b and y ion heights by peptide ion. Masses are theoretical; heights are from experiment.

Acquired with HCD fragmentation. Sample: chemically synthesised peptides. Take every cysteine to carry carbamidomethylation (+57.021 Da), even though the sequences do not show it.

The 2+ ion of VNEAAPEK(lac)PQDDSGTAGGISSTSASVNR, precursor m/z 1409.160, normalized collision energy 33
| 908.44 | 100 | y9
| 1906.87 | 92 | y20
| 1451.71 | 80 | y16
| 734.38 | 61 | y7
| 1135.57 | 56 | y12
| 343.16 | 50 | b3
| 821.41 | 47 | y8
| 175.12 | 39 | y1

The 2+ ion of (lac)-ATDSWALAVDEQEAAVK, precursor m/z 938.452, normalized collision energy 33
| 988.49 | 100 | y9
| 889.43 | 80 | y8
| 1059.53 | 79 | y10
| 147.11 | 73 | y1
| 1172.62 | 59 | y11
| 388.26 | 50 | y4
| 774.40 | 39 | y7
| 246.18 | 35 | y2
| 517.30 | 33 | y5

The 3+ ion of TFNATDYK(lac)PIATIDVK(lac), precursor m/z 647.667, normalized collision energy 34
| 754.89 | 100 | b13++
| 861.93 | 34 | b15++
| 698.34 | 33 | b12++
| 831.48 | 30 | y7
| 812.40 | 22 | b14++
| 920.47 | 15 | y15++
| 110.07 | 14 | y1++
| 612.30 | 12 | b10++
| 363.17 | 11 | b3
| 535.25 | 11 | b5
| 1294.63 | 11 | b11

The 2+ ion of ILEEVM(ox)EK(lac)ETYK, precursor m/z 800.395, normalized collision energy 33
| 147.11 | 100 | y1
| 869.43 | 25 | y6
| 227.18 | 25 | b2
| 1115.53 | 22 | y8
| 1016.46 | 21 | y7
| 540.27 | 20 | y4
| 860.41 | 18 | b7
| 1373.61 | 15 | y10
| 411.22 | 13 | y3
| 310.18 | 12 | y2
| 356.22 | 9 | b3

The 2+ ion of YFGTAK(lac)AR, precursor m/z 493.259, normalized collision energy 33
| 675.38 | 100 | y6
| 822.45 | 24 | y7
| 517.31 | 13 | y4
| 618.36 | 11 | y5
| 175.12 | 9 | y1
| 311.14 | 6 | b2
| 446.27 | 6 | y3
| 246.16 | 4 | y2
| 368.16 | 2 | b3
| 309.68 | 1 | y5++

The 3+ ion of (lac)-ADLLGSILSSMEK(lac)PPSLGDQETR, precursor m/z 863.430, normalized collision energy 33
| 1099.54 | 100 | y10
| 550.27 | 49 | y10++
| 1002.49 | 17 | y9
| 705.32 | 12 | y6
| 533.27 | 10 | y4
| 501.75 | 8 | y9++
| 905.43 | 8 | y8
| 818.40 | 6 | y7
| 276.17 | 6 | y2
| 1299.65 | 5 | y11
| 175.12 | 5 | y1
| 1428.70 | 3 | y12
| 648.29 | 2 | y5
| 629.31 | 2 | b6
| 405.21 | 1 | y3
| 650.33 | 1 | y11++
| 1160.59 | 1 | b11

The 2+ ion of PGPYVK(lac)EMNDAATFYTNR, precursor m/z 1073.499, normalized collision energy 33
| 415.20 | 100 | b4
| 514.27 | 64 | b5
| 175.12 | 62 | y1
| 155.08 | 57 | b2
| 974.47 | 48 | b8
| 553.27 | 41 | y4
| 700.34 | 39 | y5
| 1203.54 | 35 | b10
| 252.13 | 16 | b3
| 390.21 | 14 | y3
| 289.16 | 10 | y2

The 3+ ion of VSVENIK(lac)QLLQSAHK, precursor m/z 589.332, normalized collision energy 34
| 1124.64 | 100 | y9
| 924.53 | 82 | y8
| 683.38 | 75 | y6
| 796.47 | 70 | y7
| 187.11 | 59 | b2
| 570.30 | 53 | y5
| 442.24 | 44 | y4
| 284.17 | 39 | y2
| 562.82 | 27 | y9++
| 740.91 | 19 | y12++
| 147.11 | 17 | y1
| 1237.73 | 16 | y10
| 833.96 | 15 | y14++
| 619.37 | 15 | y10++
| 355.21 | 14 | y3
| 676.39 | 14 | y11++
| 642.35 | 13 | b6
| 1351.77 | 13 | y11
| 790.44 | 11 | y13++
| 1480.81 | 6 | y12
| 421.73 | 6 | b7++
| 529.26 | 5 | b5
| 741.91 | 5 | b13++
| 342.20 | 5 | y6++
| 970.52 | 4 | b8
| 415.22 | 4 | b4
| 842.46 | 3 | b7
| 1482.82 | 3 | b13
| 286.18 | 2 | b3